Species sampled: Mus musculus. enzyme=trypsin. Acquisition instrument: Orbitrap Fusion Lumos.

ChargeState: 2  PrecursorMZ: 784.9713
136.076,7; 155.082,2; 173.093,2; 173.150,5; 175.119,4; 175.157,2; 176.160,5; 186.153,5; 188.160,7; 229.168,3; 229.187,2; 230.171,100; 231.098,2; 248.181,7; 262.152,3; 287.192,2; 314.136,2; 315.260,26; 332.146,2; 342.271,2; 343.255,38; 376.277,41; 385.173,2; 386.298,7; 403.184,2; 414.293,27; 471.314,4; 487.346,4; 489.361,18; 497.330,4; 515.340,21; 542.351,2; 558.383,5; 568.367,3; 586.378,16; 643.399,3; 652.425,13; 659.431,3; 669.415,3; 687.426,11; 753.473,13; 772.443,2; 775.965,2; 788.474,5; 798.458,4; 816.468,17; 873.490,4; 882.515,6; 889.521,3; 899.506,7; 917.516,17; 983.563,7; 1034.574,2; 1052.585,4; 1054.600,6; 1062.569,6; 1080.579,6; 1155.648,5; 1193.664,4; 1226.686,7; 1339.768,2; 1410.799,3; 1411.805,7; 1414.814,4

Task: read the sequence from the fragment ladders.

The precursor appears at m/z 784.9713 with charge 2+; its neutral mass is 1567.928 Da.

y-ion series, C-terminus onward, starting at 19.018 (water plus a proton):
y1 376.277: +357.259 = K(+229.16)
y2 489.361: +113.084 = L/I
y3 652.425: +163.064 = Y
y4 753.473: +101.048 = T
y5 882.515: +129.042 = E
y6 983.563: +101.048 = T
y7 1054.600: +71.037 = A
y8 1155.648: +101.048 = T
y9 1226.686: +71.038 = A
Gap between the last y ion and the whole peptide (MH+): 342.25 = L/I with the terminal +229.16

b ions in order from the N-terminus, measured from a proton (1.007):
b1 343.255: +342.248 = L/I with the terminal +229.16
b2 414.293: +71.038 = A
b3 515.340: +101.047 = T
b4 586.378: +71.038 = A
b5 687.426: +101.048 = T
b6 816.468: +129.042 = E
b7 917.516: +101.048 = T
b8 1080.579: +163.063 = Y
b9 1193.664: +113.085 = L/I
Last b -> MH+ - H2O (whole peptide): 357.26 = K(+229.16)

The peptide that matches is (+229.16)-LATATETYIK(+229.16), with a calculated mass of 1567.923 Da. Caveat: nothing in these steps tells L from I.

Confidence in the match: 99%
Explained peaks: y1 +K(+229.16) (376.277), y2 +I (489.361), y3 +Y (652.425), y4 +T (753.473), y5 +E (882.515), y6 +T (983.563), y7 +A (1054.600), y8 +T (1155.648), y9 +A (1226.686), b1 +(+229.16)-L (343.255), b2 +A (414.293), b3 +T (515.340), b4 +A (586.378), b5 +T (687.426), b6 +E (816.468), b7 +T (917.516), b8 +Y (1080.579), b9 +I (1193.664), b3-H2O (497.330), b4-H2O (568.367), b5-H2O (669.415), b6-H2O (798.458), b7-H2O (899.506), b8-H2O (1062.569), a1 (315.260), a2 (386.298), a3 (487.346), a4 (558.383), a5 (659.431), a6 (788.474), a7 (889.521), a8 (1052.585), p-H2O^2 (775.965), internal AT-H2O (155.082), internal AT (173.093), internal TE (231.098), internal TET-H2O (314.136), internal TET (332.146), internal TATE (403.184), imm(Y) (136.076), tag ion (230.171)